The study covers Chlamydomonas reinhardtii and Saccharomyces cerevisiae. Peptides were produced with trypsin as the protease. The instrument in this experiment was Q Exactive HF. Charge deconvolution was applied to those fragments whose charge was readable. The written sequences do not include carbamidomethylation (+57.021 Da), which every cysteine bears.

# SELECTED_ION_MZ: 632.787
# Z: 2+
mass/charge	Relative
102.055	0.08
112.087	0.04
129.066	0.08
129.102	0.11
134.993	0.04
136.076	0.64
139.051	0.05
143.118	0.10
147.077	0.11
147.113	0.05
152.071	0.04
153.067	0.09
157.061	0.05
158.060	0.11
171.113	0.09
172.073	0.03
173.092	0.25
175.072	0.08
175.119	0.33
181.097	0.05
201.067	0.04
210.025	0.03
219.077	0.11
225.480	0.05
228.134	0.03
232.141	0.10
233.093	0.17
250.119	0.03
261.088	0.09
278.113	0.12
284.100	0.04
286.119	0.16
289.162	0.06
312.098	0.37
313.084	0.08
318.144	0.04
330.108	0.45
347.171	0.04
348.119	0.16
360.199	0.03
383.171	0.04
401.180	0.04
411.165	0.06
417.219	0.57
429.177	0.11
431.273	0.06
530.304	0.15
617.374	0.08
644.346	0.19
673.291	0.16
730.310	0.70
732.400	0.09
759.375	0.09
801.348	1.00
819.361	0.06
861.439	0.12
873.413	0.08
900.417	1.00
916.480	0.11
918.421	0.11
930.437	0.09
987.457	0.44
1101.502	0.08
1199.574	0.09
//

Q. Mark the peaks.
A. [(175.119, "y1 +R"), (289.162, "y2 +N"), (360.199, "y3 +A"), (417.219, "y4 +G"), (530.304, "y5 +I"), (644.346, "y6 +N"), (759.375, "y7 +D"), (873.413, "y8 +N"), (930.437, "y9 +G"), (987.457, "y10 +G"), (1101.502, "y11 +N"), (278.113, "b2 +YN"), (261.088, "b2-NH3"), (250.119, "a2"), (112.087, "Imm-R-NH3"), (136.076, "Imm-Y")]

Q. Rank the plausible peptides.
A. YNGGNDNIGANR (confidence 99%)

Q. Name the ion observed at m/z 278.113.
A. m/z: 278.113 | Ion: b2 | Description: the first 2 residues (YN), charge 1+

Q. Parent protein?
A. Small nuclear ribonucleoprotein-associated protein B (SMB1, P40018, Saccharomyces cerevisiae), residues 162 to 173.